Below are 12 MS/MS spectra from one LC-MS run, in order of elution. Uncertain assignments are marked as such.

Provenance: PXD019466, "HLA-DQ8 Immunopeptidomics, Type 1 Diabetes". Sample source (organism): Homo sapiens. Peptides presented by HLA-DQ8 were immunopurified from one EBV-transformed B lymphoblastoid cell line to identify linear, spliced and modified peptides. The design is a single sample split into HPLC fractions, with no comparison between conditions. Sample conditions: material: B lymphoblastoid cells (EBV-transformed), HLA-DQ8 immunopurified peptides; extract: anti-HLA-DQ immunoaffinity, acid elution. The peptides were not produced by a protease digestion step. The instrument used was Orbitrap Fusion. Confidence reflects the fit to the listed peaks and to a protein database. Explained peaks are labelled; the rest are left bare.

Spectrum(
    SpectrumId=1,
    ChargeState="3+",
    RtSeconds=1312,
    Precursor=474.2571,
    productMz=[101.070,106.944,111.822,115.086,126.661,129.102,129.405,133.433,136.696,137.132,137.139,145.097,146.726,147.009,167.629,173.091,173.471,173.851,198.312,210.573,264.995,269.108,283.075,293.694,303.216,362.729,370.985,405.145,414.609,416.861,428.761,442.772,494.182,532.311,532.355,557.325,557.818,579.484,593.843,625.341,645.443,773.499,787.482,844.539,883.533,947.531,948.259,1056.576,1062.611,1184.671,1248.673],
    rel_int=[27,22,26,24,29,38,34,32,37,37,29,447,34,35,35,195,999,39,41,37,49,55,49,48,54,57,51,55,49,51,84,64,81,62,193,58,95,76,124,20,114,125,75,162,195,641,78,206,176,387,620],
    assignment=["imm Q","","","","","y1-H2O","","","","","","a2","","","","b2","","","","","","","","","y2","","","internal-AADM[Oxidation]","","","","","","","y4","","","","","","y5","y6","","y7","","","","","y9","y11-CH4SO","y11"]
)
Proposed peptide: TAADM[Oxidation]AAQITKRK
Match confidence: secure
Competing matches: none in contention
Modifications: oxidation on M5
Elemental formula: C58H105N19O20S
Precursor error: -0.7 ppm
Intensity explained: 41%
Bonds covered: 7 of 12

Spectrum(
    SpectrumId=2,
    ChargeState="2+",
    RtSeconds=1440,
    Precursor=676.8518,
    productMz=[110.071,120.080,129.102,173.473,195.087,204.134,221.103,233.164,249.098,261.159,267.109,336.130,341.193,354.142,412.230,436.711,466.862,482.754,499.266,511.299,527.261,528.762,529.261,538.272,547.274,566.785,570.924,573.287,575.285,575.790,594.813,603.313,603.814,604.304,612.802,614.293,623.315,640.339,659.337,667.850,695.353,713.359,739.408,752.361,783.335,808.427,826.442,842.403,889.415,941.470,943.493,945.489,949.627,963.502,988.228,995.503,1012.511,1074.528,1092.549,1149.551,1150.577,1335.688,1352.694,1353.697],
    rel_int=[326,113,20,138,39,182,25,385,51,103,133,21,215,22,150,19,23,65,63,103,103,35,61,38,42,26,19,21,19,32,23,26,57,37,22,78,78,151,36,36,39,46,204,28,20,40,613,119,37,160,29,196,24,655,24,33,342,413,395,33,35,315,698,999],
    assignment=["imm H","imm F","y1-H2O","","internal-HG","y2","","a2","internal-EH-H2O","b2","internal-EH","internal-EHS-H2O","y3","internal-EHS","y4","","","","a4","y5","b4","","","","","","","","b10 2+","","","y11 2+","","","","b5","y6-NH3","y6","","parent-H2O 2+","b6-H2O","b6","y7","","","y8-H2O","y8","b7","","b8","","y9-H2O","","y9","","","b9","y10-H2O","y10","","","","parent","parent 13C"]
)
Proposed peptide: FIEHSVEVAHGK
Match confidence: secure
Competing matches: none in contention
Modifications: none
Elemental formula: C61H93N17O18
Precursor error: +0.4 ppm
Intensity explained: 85%
Bonds covered: 10 of 11

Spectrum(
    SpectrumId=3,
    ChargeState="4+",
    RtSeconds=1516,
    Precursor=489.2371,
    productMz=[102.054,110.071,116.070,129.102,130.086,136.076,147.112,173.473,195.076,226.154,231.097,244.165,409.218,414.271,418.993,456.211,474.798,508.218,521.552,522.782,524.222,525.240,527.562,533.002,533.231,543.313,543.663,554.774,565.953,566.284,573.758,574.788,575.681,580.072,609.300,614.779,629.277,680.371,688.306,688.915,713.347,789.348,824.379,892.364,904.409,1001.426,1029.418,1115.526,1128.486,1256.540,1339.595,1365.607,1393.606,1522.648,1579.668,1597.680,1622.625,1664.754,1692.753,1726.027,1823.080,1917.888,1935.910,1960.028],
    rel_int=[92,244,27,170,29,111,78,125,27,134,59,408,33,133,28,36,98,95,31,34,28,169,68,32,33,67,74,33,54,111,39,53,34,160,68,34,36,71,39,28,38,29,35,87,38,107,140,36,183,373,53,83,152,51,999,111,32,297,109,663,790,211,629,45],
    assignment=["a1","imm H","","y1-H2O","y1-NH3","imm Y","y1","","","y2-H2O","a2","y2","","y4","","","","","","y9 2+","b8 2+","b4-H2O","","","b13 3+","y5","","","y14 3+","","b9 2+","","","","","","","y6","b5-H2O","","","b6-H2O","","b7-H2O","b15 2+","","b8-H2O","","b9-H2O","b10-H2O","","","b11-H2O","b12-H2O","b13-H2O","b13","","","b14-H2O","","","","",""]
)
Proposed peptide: EEQRYTCHVQHEGLPK
Match confidence: secure
Competing matches: none in contention
Modifications: none
Elemental formula: C83H128N26O27S
Precursor error: +1.5 ppm
Intensity explained: 50%
Bonds covered: 10 of 15

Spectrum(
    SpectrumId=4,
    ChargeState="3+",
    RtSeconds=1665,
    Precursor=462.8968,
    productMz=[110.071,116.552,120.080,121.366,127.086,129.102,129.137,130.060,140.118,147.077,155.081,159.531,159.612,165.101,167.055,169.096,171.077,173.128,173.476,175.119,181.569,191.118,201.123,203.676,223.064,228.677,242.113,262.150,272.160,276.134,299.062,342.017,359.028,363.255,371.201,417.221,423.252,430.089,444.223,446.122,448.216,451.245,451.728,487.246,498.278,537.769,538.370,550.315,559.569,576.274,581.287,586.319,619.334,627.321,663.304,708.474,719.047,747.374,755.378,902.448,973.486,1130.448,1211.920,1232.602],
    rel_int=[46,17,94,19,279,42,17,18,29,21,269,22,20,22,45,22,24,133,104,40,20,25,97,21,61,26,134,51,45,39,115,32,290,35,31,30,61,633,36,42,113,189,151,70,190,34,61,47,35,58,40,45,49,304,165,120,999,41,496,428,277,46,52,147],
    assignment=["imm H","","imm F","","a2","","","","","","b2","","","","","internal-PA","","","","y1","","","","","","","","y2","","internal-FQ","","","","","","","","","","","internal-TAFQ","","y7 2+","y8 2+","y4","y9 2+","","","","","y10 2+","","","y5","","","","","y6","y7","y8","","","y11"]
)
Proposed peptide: GPASTAFQEHVSR
Match confidence: secure
Competing matches: none in contention
Modifications: none
Elemental formula: C59H91N19O20
Precursor error: -0.1 ppm
Intensity explained: 43%
Bonds covered: 10 of 12

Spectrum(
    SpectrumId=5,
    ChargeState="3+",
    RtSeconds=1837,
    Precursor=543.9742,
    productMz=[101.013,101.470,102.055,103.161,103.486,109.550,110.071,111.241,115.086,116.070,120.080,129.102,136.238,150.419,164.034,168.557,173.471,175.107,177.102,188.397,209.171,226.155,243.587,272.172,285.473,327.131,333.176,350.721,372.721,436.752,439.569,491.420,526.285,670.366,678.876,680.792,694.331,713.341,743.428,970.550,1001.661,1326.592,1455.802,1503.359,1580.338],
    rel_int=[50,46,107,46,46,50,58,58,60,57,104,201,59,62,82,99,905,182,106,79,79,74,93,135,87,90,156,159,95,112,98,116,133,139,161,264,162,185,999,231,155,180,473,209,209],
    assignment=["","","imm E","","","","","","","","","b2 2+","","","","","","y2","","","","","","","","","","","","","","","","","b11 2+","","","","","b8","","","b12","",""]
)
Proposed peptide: KKEQTIEIKEEVVG
Match confidence: probable
Competing matches: none in contention
Modifications: none
Elemental formula: C71H124N18O25
Precursor error: +1.4 ppm
Intensity explained: 19%
Bonds covered: 4 of 13

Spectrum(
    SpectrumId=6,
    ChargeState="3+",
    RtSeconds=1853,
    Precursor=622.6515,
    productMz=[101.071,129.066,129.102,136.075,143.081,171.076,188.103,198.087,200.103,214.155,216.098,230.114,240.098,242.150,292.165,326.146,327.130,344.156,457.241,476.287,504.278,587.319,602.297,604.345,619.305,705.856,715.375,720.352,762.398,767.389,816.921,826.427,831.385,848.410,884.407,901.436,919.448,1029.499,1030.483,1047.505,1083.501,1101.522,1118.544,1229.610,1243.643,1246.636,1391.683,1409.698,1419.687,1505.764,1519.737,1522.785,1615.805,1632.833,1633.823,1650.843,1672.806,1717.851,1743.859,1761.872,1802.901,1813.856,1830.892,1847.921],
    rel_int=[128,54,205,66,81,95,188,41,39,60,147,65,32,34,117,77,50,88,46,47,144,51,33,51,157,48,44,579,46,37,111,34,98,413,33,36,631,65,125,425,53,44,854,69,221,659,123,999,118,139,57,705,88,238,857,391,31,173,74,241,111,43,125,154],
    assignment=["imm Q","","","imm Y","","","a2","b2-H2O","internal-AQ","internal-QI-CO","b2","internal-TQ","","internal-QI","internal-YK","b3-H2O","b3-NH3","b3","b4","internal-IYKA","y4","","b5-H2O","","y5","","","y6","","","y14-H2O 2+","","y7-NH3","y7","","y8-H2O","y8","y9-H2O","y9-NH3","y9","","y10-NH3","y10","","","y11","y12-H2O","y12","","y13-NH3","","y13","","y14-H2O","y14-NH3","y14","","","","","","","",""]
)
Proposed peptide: NTQIYKAQAQTDRESL
Match confidence: secure
Competing matches: none in contention
Modifications: none
Elemental formula: C78H128N24O29
Precursor error: +2.6 ppm
Intensity explained: 79%
Bonds covered: 11 of 15

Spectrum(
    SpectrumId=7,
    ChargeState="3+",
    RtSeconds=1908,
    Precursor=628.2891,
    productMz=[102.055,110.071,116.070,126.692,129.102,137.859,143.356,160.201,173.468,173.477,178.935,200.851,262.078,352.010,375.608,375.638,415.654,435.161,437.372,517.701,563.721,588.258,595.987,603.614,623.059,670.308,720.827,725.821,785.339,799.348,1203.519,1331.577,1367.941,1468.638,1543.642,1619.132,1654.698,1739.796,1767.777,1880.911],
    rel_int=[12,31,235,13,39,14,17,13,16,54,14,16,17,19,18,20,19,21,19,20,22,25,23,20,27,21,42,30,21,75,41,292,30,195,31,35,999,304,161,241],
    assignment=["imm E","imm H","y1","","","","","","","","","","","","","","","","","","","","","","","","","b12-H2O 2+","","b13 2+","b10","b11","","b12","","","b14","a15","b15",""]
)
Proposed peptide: GEEQRYTCHVQHEGLP
Match confidence: probable
Competing matches: none in contention
Modifications: none
Elemental formula: C79H119N25O27S
Precursor error: +1.4 ppm
Intensity explained: 73%
Bonds covered: 6 of 15

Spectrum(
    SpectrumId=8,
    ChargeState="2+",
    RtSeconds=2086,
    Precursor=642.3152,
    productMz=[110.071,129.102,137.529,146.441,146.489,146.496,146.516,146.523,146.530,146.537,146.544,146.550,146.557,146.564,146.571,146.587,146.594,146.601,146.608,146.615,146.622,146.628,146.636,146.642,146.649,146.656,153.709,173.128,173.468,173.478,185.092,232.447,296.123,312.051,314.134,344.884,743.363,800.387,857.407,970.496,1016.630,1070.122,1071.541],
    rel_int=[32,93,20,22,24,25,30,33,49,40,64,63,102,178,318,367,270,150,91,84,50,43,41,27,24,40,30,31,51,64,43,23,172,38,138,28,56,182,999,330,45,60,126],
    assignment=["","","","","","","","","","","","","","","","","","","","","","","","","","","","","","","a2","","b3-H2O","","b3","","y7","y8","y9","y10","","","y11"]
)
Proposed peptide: DPTLGGPARAAEE
Match confidence: probable
Competing matches: none in contention
Modifications: none
Elemental formula: C53H86N16O21
Precursor error: +0.4 ppm
Intensity explained: 44%
Bonds covered: 5 of 12

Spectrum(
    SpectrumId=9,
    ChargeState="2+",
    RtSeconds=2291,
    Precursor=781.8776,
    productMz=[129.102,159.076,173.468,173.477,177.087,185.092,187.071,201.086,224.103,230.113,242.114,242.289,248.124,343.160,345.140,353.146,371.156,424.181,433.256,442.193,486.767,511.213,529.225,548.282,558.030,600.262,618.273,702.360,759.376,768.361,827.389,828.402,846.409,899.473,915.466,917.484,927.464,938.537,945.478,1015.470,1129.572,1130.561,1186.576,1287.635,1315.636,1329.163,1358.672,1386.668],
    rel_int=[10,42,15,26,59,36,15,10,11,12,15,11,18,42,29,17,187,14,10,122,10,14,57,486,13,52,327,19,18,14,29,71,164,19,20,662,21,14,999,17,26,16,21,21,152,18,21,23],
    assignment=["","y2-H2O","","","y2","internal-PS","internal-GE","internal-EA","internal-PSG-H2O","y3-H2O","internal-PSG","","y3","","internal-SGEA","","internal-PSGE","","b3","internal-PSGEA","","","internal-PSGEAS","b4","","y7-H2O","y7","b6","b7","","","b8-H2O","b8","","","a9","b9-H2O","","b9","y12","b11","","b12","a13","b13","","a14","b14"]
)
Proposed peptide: RIYDPGGSVPSGEASA
Match confidence: secure
Competing matches: none in contention
Modifications: none
Elemental formula: C66H103N19O25
Precursor error: +2.2 ppm
Intensity explained: 92%
Bonds covered: 10 of 15

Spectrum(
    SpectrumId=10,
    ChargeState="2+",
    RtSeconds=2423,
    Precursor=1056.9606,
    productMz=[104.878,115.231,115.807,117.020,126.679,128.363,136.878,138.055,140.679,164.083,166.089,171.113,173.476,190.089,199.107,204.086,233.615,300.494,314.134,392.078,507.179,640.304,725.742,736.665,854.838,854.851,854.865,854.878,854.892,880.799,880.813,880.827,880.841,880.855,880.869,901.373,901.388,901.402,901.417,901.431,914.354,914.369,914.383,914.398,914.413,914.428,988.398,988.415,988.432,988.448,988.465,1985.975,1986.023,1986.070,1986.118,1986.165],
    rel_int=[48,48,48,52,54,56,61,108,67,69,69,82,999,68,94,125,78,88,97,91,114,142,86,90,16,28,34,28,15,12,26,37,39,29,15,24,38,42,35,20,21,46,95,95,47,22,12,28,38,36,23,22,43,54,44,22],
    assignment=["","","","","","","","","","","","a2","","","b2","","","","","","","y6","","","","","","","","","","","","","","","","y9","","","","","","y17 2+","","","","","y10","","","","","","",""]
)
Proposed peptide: TPSPESPDQWSSSSPHSNVS
Match confidence: probable
Competing matches: none in contention
Modifications: none
Elemental formula: C88H129N25O36
Precursor error: +1.6 ppm
Intensity explained: 13%
Bonds covered: 5 of 19

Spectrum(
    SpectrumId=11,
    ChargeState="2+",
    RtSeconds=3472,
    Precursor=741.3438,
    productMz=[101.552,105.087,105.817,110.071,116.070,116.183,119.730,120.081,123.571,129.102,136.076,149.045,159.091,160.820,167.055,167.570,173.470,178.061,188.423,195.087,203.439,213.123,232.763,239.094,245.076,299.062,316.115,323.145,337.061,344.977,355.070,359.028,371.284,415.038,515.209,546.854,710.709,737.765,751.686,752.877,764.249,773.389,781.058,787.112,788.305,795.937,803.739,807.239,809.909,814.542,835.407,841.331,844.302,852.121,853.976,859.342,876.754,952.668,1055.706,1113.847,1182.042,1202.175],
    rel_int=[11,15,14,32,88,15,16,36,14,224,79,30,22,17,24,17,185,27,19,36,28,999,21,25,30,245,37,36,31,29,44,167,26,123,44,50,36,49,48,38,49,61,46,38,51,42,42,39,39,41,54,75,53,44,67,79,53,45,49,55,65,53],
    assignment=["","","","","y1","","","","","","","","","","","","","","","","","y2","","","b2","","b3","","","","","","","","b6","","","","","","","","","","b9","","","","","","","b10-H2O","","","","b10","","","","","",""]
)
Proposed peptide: DEAAGATGDAIEPAPP
Match confidence: probable
Competing matches: none in contention
Modifications: none
Elemental formula: C62H96N16O26
Precursor error: +3.3 ppm
Intensity explained: 34%
Bonds covered: 7 of 15

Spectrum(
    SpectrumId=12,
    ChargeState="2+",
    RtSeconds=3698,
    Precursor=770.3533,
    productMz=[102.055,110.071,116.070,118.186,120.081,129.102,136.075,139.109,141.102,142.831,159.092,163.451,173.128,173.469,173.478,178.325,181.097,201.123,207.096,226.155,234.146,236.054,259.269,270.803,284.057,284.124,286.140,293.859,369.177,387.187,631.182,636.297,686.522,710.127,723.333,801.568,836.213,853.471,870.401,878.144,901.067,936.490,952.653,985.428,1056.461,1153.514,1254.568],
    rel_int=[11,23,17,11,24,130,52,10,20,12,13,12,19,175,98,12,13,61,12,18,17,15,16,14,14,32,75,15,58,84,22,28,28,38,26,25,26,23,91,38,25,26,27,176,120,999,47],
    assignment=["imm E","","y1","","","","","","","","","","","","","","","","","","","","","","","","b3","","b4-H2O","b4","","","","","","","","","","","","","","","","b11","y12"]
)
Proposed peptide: GDLTTNPDPQNAAEP
Match confidence: uncertain
Competing matches: none in contention